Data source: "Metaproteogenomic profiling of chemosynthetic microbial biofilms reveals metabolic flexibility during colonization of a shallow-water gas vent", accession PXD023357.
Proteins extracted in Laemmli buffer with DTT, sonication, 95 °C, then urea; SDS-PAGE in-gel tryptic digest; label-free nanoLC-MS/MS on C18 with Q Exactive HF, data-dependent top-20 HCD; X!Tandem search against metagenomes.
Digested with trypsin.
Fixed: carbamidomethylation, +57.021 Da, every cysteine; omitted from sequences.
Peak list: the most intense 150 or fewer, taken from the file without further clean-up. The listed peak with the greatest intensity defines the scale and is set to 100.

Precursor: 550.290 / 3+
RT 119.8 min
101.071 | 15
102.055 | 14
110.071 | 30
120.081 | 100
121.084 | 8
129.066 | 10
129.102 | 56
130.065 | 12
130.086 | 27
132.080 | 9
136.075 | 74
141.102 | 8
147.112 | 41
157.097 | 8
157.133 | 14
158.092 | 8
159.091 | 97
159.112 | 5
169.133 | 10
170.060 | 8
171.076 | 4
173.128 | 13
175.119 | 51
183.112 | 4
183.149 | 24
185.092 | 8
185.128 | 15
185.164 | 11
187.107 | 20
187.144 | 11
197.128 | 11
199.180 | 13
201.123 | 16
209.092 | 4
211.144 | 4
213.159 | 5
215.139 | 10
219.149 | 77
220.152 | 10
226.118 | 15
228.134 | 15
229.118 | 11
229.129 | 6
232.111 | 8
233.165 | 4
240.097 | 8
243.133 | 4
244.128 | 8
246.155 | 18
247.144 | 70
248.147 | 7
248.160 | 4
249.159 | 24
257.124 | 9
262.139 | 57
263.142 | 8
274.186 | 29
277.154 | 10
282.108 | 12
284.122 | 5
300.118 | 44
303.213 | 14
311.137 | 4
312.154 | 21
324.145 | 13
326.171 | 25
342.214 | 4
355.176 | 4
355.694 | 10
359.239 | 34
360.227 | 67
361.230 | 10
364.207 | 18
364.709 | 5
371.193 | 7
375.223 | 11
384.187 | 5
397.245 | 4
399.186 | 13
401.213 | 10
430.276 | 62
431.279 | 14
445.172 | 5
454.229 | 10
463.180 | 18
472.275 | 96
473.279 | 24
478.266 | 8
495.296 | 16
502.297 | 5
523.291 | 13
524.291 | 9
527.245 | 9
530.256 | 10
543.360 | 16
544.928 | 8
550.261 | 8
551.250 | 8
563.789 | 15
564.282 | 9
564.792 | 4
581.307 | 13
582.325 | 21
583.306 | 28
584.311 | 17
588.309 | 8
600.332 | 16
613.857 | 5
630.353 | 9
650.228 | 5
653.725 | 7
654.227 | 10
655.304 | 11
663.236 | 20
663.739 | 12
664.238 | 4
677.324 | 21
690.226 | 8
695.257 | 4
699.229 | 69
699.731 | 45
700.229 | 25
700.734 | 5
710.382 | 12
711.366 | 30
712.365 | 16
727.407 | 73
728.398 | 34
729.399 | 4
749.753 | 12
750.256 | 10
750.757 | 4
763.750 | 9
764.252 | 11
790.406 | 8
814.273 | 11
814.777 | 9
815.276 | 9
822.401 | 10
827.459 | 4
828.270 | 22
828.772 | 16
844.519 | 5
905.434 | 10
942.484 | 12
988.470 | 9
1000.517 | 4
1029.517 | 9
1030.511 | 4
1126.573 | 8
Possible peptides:
- FVLYPSDVQQPIDK (99%)
Mods: none | Elemental formula: C77H117N17O23 | Monoisotopic mass: 1647.8508 Da | Intensity explained: 46% | Cleavages seen: 12 of 13 | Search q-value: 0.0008 | Precursor neutral mass: 1647.848 Da | Stretches of unproven order: F1-V2
Fragment ions:
- F immonium, 120.081
- y4+, 472.275
- a2+, 219.149
- Y immonium, 136.075
- b2+, 247.144
- b3+, 360.227
- y2+, 262.139
- y1-H2O+, 129.102
- internal PSD, 300.118
- y1+, 147.112
- y6+, 728.398
- y6-NH3+, 711.366
- y5-NH3+, 583.306
- y1-NH3+, 130.086
- internal PID, 326.171
- y4+ M+1, 473.279
- y5-H2O+, 582.325
- internal YPSD, 463.180
- y5-NH3+ M+1, 584.311
- a4+, 495.296
- y6-NH3+ M+1, 712.365
- y5+, 600.332
- y10++, 563.789
- Q immonium, 101.071
- b4+, 523.291
- internal PSDV, 399.186
- internal PSD-H2O, 282.108
- y6-H2O+, 710.382
- y8+, 942.484
- y3+, 375.223
- internal PSDVQQ, 655.304
- y6-H2O++, 355.694
- b3+ M+1, 361.230
- internal QPID, 454.229
- b7+, 822.401
- a2+ M+1, 220.152
- y9+, 1029.517
- internal PSDVQ, 527.245
- b4+ M+1, 524.291
- y10+, 1126.573
- y2-H2O+, 244.128
- F immonium M+1, 121.084
- y2+ M+1, 263.142
- b2+ M+1, 248.147
- b3-H2O+, 342.214
- y9+ M+1, 1030.511
- y6+ M+1, 729.399
- y7+, 827.459